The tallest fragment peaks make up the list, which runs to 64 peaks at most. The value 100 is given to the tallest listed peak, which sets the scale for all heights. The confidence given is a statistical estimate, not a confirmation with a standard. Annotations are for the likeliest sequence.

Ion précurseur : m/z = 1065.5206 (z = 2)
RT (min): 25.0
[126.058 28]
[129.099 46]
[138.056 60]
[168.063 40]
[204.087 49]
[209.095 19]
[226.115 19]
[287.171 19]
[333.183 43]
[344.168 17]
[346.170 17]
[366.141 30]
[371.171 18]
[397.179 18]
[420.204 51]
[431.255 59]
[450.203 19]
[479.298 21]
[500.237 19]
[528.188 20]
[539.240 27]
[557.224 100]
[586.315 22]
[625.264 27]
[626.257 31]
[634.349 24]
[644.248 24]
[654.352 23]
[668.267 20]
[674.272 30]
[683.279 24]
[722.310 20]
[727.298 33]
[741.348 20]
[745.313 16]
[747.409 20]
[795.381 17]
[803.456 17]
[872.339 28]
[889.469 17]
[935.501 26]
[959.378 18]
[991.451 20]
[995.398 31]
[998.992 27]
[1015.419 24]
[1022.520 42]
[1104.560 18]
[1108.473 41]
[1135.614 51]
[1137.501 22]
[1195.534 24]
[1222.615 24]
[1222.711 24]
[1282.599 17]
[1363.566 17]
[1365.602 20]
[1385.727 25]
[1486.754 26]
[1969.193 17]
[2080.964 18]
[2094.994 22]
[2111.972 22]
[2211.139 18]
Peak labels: y3 +KAD (333.183), y4 +S (420.204), y6 +TL (634.349), y7 +L (747.409), y9 +ST (935.501), y10 +S (1022.520), y11 +L (1135.614), y12 +S (1222.615), y13 +Y (1385.727), y14 +T (1486.754), b5 (557.224), b6 +S (644.248), b7 +T (745.313), b9 +YS (995.398), b10 +L (1108.473), b11 +S (1195.534), b19 2+ (998.992), b6-H2O (626.257), b7-H2O (727.298), b13-H2O (1365.602), b13-H2O 2+ (683.279), SKA internal (287.171)
Call: (pyro)-QDSKDSTYSLSSTLTLSKAD [fairly confident, 90%]
Mods: cyclisation to pyroglutamate on the N-terminus; Error: +11.9 ppm; Bond coverage: 12 of 19; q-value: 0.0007; Order taken from the database: Q1-D5, S12-T13, T15-L16, K18-A19

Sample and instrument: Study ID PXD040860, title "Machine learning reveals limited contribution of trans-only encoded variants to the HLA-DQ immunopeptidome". Sample from Homo sapiens. Sample preparation did not include digestion with a protease. Spectra were acquired on TripleTOF 5600.